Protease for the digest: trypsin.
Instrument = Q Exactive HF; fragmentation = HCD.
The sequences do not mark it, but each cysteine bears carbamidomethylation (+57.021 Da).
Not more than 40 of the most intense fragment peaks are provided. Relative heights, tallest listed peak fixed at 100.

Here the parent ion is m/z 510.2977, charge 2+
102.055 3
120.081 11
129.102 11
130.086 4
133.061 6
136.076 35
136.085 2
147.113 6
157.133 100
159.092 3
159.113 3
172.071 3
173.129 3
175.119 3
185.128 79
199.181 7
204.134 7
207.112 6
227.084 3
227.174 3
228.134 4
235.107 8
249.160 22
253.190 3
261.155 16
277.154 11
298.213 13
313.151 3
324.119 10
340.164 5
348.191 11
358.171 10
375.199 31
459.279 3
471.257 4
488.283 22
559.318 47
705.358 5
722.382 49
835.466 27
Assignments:
129.102: y1-H2O
130.086: y1-NH3
136.076: imm(Y)
147.113: y1
157.133: a2
172.071: int. NG
185.128: b2
199.181: int. LL-CO
204.134: y2
207.112: int. YA-CO
227.174: int. LL
228.134: int. IN
235.107: int. YA
249.160: int. LY-CO
261.155: y3
277.154: int. LY
298.213: b3
348.191: int. LYA
358.171: y4-NH3
375.199: y4
471.257: y5-NH3
488.283: y5
559.318: y6
705.358: y7-NH3
722.382: y7
835.466: y8
Best candidate: ALLYAINGGK - very high
PTMs: none
Elemental formula: C47H78N12O13